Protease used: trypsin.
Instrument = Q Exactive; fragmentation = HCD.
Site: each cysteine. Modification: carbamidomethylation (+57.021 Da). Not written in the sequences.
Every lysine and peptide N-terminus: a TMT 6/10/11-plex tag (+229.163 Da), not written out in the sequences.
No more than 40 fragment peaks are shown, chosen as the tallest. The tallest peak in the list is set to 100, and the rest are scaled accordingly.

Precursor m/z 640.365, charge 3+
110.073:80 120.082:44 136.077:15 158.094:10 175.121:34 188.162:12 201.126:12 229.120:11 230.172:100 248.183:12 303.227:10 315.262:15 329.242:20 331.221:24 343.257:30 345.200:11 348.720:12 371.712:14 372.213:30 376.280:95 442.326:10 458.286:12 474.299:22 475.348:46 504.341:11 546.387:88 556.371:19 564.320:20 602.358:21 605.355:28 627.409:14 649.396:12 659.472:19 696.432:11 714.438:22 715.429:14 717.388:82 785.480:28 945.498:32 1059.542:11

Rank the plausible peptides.
LMQDLDNNSIAVK (99%)

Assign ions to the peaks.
{"y1+": 376.280, "y2+": 475.348, "y3+": 546.387, "y4+": 659.472, "b1+": 343.257, "b2+": 474.299, "b3+": 602.358, "b4+": 717.388, "b6+": 945.498, "b7+": 1059.542, "a1+": 315.262, "internal SI": 201.126, "internal DL": 229.120, "tag ion": 230.172}

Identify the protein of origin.
Pericentriolar material 1 protein (Pcm1, Q9R0L6, Mus musculus), residues 1687 to 1699.

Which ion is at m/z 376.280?
For m/z 376.280, the assignment is y1+: the last residue (K), charge 1+.